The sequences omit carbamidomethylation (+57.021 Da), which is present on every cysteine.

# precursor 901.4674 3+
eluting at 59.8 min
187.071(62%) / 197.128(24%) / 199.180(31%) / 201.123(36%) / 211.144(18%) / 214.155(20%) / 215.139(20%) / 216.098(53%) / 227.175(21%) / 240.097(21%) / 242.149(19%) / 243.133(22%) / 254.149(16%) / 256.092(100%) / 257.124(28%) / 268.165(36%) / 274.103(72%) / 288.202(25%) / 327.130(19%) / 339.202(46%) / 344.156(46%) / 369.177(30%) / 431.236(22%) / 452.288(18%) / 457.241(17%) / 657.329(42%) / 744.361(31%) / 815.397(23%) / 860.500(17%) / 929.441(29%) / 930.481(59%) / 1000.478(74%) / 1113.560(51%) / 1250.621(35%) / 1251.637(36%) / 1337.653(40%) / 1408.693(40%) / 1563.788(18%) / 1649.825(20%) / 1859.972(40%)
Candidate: DASLSQQIPIGALASHLANASPEQQR (near certain, 99%)
PTMs: none
Chemical formula: C114H188N36O40
Calculated monoisotopic mass: 2701.3784 Da
Precursor error: +0.7 ppm
Observed mass: 2701.380 Da
Order not fixed by the main ion series: D1-A2, L4-I8, P9-I10, G11-L13, P22-E23, Q24-R26
Interpreted peaks: 187.071 b(2) | 201.123 int SL | 211.144 int IP | 214.155 int QI-28 | 216.098 int SQ | 242.149 int QI | 256.092 b(3)-18 | 257.124 int QQ | 268.165 int PIG | 274.103 b(3) | 339.202 int QIP | 344.156 int SQQ | 369.177 b(4)-18 | 431.236 y(3) | 452.288 int QIPI | 457.241 int LSQQ | 657.329 y(5) | 744.361 y(6) | 815.397 y(7) | 929.441 y(8) | 930.481 y(18)(2+) | 1000.478 y(9) | 1113.560 y(10) | 1250.621 y(11) | 1337.653 y(12) | 1408.693 y(13) | 1649.825 y(16) | 1859.972 y(18)

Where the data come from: Digested with trypsin. Precursor fragmentation: HCD.